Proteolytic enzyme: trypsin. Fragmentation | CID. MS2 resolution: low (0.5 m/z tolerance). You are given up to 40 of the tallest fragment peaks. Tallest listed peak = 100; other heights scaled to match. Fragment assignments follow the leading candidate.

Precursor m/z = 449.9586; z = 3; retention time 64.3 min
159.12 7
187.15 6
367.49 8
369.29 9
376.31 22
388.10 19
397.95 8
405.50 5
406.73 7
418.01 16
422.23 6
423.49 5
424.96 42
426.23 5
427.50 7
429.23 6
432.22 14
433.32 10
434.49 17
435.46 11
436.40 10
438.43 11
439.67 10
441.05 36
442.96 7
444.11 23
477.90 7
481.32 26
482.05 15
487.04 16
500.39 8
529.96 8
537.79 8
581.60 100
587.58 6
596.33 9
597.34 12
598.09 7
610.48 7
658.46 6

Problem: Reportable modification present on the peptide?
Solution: Yes. Reportable: a TMT 6/10/11-plex tag on K7 and a TMT 6/10/11-plex tag on K8.

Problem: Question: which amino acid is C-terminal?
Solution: K = lysine.

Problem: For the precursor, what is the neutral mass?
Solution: The m/z less the proton mass (1.00728), all multiplied by 3, is 1346.854 Da.

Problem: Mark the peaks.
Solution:
  376.31 y1 +K(+229.16)
  367.49 y2^2 +K(+229.16)
  424.96 y3^2 +D
  481.32 y4^2 +L
  537.79 y5^2 +L
  581.60 y6^2 +S
  388.10 y6^3
  187.15 b2 +SV
  500.39 b5 +SLL
  487.04 b7^2 +DK(+229.16)
  597.34 b6-H2O
  159.12 a2
  444.11 p-H2O^3

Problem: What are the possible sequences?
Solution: SVSLLDK(+229.16)K(+229.16) (confident, 99%)

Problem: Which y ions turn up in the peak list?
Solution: y1, y2, y3, y4, y5 and y6.

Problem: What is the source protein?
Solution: Leucyl-cystinyl aminopeptidase (Lnpep, Q8C129), residues 670 to 677.